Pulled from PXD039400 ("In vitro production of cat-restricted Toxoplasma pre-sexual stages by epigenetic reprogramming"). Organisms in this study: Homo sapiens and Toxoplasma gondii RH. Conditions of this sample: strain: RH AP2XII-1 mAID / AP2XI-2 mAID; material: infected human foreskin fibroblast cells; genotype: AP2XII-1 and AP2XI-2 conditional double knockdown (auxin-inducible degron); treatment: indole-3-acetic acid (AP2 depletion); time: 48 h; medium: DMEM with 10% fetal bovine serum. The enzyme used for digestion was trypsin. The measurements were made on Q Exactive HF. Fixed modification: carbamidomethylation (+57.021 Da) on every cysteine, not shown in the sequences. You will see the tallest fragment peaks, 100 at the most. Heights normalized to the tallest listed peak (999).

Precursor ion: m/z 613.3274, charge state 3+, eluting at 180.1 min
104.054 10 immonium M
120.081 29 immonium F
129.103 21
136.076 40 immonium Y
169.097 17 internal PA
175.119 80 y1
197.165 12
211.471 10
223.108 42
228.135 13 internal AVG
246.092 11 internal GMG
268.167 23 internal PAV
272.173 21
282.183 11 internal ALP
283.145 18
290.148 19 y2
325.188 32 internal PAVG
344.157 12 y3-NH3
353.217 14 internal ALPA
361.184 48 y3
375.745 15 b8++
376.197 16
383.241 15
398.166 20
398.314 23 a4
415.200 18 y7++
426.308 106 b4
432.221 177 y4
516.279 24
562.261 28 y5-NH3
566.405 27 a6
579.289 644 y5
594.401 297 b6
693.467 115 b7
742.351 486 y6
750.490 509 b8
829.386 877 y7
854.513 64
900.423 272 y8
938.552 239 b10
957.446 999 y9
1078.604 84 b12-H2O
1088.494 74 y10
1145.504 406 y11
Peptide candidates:
* KLALPAVGMGASYFAADR | high, 99%
Molecular formula: C83H132N22O23S
Calculated mass: 1836.9556 Da
Share of listed intensity explained: 96%
Bond coverage: 13 of 17
From protein: Dense granule protein 7 (GRA7, O00933)
Position in protein: 142-159
Species: Toxoplasma gondii
Measured neutral mass: 1836.960 Da